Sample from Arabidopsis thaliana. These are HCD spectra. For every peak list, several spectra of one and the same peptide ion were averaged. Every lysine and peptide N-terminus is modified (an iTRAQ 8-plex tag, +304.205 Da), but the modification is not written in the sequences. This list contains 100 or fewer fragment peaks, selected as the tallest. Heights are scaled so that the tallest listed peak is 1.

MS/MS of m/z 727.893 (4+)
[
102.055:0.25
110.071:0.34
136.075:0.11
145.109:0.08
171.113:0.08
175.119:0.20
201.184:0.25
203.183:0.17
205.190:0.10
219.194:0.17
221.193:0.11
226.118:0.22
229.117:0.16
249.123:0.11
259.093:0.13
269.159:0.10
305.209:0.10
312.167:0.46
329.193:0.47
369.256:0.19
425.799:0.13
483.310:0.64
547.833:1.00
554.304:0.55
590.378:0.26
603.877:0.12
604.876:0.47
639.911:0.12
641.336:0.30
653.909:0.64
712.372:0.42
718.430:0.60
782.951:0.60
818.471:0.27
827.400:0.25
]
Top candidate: KIDELVEEAVEFADASPQPGR
Match confidence: almost certain
Modified residues: only the fixed ones
Calculated monoisotopic mass: 2907.5439 Da
Bond coverage: 14 of 20
Protein match: Pyruvate dehydrogenase E1 component subunit alpha-3, chloroplastic (PDH-E1 ALPHA, O24457)
Protein positions: 372-392
Species: Arabidopsis thaliana
Ion assignments: 102.055 imm(E), 171.113 int(AV), 175.119 y1, 226.118 int(PQ), 229.117 int(ID), 259.093 int(EE), 305.209 cleaved tag, 312.167 y3-NH3, 329.193 y3, 369.256 b1^2, 425.799 b2^2, 483.310 b3^2, 547.833 b4^2, 554.304 y5, 641.336 y6, 653.909 b6^2, 712.372 y7, 718.430 b7^2, 782.951 b8^2, 818.471 b9^2, 827.400 y8